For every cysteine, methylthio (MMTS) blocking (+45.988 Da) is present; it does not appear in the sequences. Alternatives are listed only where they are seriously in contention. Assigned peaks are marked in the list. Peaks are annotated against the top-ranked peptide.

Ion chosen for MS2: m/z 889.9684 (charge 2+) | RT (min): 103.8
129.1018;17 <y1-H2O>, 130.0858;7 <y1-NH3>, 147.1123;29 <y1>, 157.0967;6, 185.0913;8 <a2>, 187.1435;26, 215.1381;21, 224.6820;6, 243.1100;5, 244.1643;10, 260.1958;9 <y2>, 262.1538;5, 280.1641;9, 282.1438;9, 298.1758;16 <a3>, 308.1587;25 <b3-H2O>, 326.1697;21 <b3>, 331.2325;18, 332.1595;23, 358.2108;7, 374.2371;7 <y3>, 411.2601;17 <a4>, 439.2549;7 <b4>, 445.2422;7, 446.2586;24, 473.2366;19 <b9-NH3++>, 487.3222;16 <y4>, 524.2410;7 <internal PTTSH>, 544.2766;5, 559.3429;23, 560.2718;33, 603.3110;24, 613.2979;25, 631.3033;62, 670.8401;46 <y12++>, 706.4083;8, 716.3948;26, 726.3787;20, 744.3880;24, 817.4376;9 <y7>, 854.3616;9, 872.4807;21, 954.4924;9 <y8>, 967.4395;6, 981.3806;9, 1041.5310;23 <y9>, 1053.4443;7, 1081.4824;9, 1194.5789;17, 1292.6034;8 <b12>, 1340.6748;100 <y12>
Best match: (pyro)-QTLLPTTSHSQDINLK
Confidence in the match: confident
Modifications: cyclisation to pyroglutamate on the N-terminus
Calculated mass: 1777.9210 Da
Matched intensity: 44%
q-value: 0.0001
Organism: Saccharomyces cerevisiae
Precursor neutral mass: 1777.922 Da

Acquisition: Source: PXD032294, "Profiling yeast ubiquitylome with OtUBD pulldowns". The analysed material came from Saccharomyces cerevisiae. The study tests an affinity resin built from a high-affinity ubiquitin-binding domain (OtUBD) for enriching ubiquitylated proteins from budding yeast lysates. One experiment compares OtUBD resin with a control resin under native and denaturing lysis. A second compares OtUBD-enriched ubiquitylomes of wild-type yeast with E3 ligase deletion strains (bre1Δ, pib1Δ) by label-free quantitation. Sample conditions: material: whole cell lysate, affinity pulldown eluate; medium: YPD; time: mid-exponential phase. The digest was prepared with trypsin. MS used: Q Exactive.